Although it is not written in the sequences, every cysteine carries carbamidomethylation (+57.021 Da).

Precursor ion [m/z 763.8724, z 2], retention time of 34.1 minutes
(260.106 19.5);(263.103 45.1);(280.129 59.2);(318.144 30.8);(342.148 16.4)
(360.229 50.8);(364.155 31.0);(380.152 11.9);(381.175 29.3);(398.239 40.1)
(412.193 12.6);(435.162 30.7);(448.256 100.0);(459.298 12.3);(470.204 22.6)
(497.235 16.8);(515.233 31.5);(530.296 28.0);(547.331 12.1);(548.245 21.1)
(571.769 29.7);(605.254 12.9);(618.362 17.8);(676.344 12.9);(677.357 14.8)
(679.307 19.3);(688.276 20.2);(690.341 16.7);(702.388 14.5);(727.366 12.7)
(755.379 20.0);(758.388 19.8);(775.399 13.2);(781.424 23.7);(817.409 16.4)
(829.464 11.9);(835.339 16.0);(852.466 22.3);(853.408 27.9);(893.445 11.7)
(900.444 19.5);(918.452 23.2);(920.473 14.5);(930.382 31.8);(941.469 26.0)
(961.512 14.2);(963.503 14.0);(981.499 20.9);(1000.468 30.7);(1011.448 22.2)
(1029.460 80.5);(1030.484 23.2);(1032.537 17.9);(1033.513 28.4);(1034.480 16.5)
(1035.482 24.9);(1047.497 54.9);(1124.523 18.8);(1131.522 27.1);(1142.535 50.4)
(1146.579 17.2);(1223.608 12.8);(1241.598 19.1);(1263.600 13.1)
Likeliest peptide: VLFVNEDTEVTNF (99%)
PTMs: none; Chemical formula: C69H103N15O24; Mass error: +0.1 ppm; Cleavages seen: 8 of 12; Species: Myxococcus xanthus; Cleavage: one end was not made by the enzyme; Order not fixed by the main ion series: V1-F3, N5-E6, N12-F13
Fragment annotation:
y2-NH3 263.103
y2 280.129
b3 360.229
y3-NH3 364.155
y3 381.175
b4 459.298
b6 702.388
b7 817.409
b8-H2O 900.444
b8 918.452
b9-NH3 1030.484
b9 1047.497
b10 1146.579

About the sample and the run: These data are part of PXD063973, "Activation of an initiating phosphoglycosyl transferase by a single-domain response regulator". Material from Myxococcus xanthus DK 1622 was analysed. The sample: strain: DK1622 background; material: cells. Protein digestion was performed with trypsin. MS2 spectra: HCD, acquired on Orbitrap Exploris 480.